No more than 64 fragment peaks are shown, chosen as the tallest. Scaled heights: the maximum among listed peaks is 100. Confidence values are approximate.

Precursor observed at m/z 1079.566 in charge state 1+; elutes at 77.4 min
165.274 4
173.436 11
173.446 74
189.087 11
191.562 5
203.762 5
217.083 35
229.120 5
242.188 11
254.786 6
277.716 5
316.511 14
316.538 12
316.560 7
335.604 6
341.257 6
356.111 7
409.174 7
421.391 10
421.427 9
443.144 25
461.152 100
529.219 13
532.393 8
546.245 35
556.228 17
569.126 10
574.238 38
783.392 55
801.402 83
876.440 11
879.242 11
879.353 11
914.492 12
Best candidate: SEEDLKVLF [99%]
Modified residues: none
Molecular formula: C49H78N10O17
Calculated monoisotopic mass: 1078.5546 Da
Intensity explained: 64%
Protein match: Polypyrimidine tract-binding protein 1 (PTBP1, P26599)
Neutral mass: 1078.559 Da
Order not shown by the fragments: S1-E2, E3-D4, K6-V7
Peak identities:
461.152: b4
801.402: b7
783.392: b7-H2O
574.238: b5
546.245: a5
217.083: b2
443.144: b4-H2O
556.228: b5-H2O
914.492: b8
189.087: a2
242.188: internal LK
341.257: internal LKV
229.120: internal DL

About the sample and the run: Sample origin: Homo sapiens. A protease was not used on the sample before the peptides were measured. Acquired on Orbitrap Fusion.